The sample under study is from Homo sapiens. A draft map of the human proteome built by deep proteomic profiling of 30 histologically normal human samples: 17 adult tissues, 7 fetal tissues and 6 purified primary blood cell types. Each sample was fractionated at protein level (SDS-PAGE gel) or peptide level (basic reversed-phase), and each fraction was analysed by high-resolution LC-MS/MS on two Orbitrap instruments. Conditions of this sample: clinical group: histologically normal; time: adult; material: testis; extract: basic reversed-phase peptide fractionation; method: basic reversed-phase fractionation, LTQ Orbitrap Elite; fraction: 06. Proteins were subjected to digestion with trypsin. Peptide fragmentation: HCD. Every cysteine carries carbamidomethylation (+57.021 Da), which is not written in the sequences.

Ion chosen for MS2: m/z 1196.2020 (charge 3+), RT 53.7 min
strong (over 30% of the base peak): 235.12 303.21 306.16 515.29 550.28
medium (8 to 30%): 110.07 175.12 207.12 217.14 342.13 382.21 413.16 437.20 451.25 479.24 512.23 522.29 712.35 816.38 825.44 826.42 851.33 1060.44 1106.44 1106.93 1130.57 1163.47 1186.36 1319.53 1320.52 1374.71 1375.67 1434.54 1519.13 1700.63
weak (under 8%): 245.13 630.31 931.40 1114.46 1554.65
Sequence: MLPHAPGVQMQAIPEDAVHEDSGDEDGEDPDKR as its M+1 isotope (confidence 85%); anything else (confidence 15%)
Modifications: none
Chemical formula: C148H229N43O57S2
Calculated mass: 3584.5784 Da
Bonds covered: 11 of 32
Protein: Histone deacetylase 2 (HDAC2, Q92769)
Taxon: Homo sapiens
Order taken from the database: M1-L2, P3-H4, P6-I13, P14-D21, S22-E25, G27-E28, P30-D31
Peaks accounted for: 175.12 -> y1 +R, 303.21 -> y2 +K, 515.29 -> y4 +PD, 630.31 -> y5 +D, 816.38 -> y7 +GE, 931.40 -> y8 +D, 1319.53 -> y12, 1106.44 -> y20^2, 245.13 -> b2 +ML, 479.24 -> b4 +PH, 550.28 -> b5 +A, 1374.71 -> b13, 217.14 -> a2, 451.25 -> a4, 522.29 -> a5, 207.12 -> int(PH-CO), 235.12 -> int(PH), 306.16 -> int(PHA), 342.13 -> int(PED), 382.21 -> int(PGVQ), 413.16 -> int(PEDA), 512.23 -> int(PEDAV), 110.07 -> imm(H)